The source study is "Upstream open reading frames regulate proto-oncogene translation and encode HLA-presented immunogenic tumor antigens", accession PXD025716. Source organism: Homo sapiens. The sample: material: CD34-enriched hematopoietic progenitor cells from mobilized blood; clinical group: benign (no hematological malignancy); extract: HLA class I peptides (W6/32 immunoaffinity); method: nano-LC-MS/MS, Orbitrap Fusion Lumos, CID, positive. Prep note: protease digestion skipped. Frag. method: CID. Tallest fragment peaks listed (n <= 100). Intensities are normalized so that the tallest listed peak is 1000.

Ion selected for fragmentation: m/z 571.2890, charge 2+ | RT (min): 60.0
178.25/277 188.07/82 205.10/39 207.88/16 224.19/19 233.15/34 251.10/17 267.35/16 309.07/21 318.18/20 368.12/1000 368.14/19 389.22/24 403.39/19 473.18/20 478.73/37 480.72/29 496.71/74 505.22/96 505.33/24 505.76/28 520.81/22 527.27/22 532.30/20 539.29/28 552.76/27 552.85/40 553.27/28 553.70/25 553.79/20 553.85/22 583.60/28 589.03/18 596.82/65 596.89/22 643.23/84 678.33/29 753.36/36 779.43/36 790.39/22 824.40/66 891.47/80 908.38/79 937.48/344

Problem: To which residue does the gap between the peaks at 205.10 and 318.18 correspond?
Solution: The spacing of 113.08 matches leucine or isoleucine (L/I), whose residue mass is 113.08.

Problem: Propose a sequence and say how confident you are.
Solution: SYQKVM(ox)ALW (99%)

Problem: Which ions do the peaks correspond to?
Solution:
937.48  b8
891.47  y7
824.40  b7
205.10  y1
753.36  b6
539.29  p-CH4SO²⁺
389.22  y3
318.18  y2
251.10  b2